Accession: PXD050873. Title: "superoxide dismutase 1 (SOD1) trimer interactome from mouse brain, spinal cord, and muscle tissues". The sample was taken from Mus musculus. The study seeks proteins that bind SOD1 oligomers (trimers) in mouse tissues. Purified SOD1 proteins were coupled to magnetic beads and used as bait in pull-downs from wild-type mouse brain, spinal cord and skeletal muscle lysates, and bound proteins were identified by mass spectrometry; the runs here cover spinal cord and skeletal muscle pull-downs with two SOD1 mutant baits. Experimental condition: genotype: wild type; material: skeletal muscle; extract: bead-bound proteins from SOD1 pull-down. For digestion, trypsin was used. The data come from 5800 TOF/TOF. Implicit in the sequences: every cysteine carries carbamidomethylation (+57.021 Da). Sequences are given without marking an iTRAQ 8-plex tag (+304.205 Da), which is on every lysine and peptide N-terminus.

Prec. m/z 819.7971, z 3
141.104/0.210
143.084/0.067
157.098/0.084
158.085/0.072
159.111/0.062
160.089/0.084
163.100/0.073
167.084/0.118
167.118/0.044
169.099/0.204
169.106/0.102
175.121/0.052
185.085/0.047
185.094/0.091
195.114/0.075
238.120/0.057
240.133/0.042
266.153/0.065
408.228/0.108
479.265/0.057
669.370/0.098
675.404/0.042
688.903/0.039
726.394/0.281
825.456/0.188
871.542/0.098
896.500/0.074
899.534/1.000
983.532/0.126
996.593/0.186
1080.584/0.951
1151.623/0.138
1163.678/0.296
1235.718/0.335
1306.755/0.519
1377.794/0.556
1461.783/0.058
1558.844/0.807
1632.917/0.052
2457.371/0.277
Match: RAPAAQPPAAAAPSAVGSPAAAPR
Posterior probability: 0.90
PTMs: only the fixed ones
Monoisotopic mass: 2456.3555 Da
Error: +5.7 ppm
Explained intensity: 87%
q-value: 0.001
Observed mass: 2456.369 Da
Assignments:
ion	m/z
b6	899.534
y12	1080.584
y18	1558.844
b12	1377.794
b11	1306.755
b10	1235.718
y8	726.394
precursor	2457.371
internal AP-CO	141.104
internal AP	169.099
y9	825.456
b7	996.593
y13	1151.623
y11	983.532
internal PS-H2O	167.084
internal PPAAA	408.228
y7	669.370
a6	871.542
internal PS	185.094
internal VG	157.098
internal PP	195.114
y10	896.500
internal PPA	266.153
y17	1461.783
internal PPAAAA	479.265
b15	1632.917
y1	175.121
internal PP-CO	167.118